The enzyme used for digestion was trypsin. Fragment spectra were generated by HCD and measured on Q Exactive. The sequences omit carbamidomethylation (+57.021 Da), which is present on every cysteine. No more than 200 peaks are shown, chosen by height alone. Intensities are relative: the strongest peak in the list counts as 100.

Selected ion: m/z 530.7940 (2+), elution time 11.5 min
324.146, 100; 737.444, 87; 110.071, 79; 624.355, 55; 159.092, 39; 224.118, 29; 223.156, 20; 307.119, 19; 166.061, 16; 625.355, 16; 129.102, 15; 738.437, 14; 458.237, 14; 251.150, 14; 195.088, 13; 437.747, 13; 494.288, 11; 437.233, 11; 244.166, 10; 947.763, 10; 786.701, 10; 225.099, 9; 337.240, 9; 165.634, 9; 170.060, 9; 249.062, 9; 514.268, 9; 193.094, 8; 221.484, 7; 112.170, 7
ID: WHLSHRPK 95%
Molecular formula: C49H73N17O10 | Precursor mass error: +0.8 ppm | Explained intensity: 71% | Bonds covered: 4 of 7 | Measured neutral mass: 1059.573 Da | Stretches of unproven order: S4-R6, P7-K8
Labelled peaks: imm(H) at 110.071 | y1-H2O at 129.102 | imm(W) at 159.092 | int HL-CO at 223.156 | int SH at 225.099 | y2 at 244.166 | int HL at 251.150 | b2 at 324.146 | b3 at 437.233 | y7^2 at 437.747 | int LSHR at 494.288 | y5 at 624.355 | y5 M+1 at 625.355 | y6 at 737.444